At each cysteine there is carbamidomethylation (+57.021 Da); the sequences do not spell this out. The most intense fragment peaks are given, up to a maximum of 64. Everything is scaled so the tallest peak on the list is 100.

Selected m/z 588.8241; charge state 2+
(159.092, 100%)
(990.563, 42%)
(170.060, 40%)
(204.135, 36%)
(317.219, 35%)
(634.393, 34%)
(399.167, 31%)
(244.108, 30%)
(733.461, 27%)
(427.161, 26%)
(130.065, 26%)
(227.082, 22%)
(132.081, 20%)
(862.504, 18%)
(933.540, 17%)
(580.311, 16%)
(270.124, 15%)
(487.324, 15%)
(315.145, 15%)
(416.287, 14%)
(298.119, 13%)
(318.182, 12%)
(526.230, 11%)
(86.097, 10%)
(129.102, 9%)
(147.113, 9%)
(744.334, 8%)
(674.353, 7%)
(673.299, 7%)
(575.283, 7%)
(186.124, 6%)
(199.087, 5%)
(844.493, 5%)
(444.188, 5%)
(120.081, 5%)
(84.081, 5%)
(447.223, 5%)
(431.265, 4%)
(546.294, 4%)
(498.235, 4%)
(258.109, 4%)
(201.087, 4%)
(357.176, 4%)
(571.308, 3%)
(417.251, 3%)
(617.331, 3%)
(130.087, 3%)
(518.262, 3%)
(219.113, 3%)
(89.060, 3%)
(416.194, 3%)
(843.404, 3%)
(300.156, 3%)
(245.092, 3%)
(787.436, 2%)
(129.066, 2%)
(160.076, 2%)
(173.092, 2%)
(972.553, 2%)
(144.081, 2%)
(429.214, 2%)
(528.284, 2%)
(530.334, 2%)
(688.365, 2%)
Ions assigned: imm. K-NH3 84.081 | imm. L/I 86.097 | imm. F 120.081 | GA internal 129.066 | y1-H2O 129.102 | y1-NH3 130.087 | y1 147.113 | imm. W 159.092 | AE-CO internal 173.092 | y2-H2O 186.124 | AE internal 201.087 | y2 204.135 | FA internal 219.113 | b2 244.108 | GAE internal 258.109 | AEV internal 300.156 | b3 315.145 | y3 317.219 | VFA internal 318.182 | GAEV internal 357.176 | a4 416.194 | y4 416.287 | VFAV internal 417.251 | FAVL internal 431.265 | b4 444.188 | AEVF internal 447.223 | y5 487.324 | parent-NH3^2+ 580.311 | y6 634.393 | y7 733.461 | y8-H2O 844.493 | y8 862.504 | y9 933.540 | y10-H2O 972.553 | y10 990.563
Putative IDs:
#1 WGAEVFAVLGK	very strong
Calculated monoisotopic mass: 1175.6339 Da; Precursor error: -0.2 ppm; Bond coverage: 10 of 10; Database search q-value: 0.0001; Taxon: Synechocystis sp.; Precursor neutral mass: 1175.634 Da

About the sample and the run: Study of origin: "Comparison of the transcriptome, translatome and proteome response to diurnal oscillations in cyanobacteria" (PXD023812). The sample was obtained from Synechocystis sp. PCC 6803 substr. GT-I. Recorded for this sample: strain: PCC 6803 substrain GT-I; material: cells; medium: BG-11; setting: turbidostat photobioreactor, artificial day-night light regime, 7% CO2. Enzyme used for proteolysis: trypsin. Acquired on Q Exactive HF with HCD.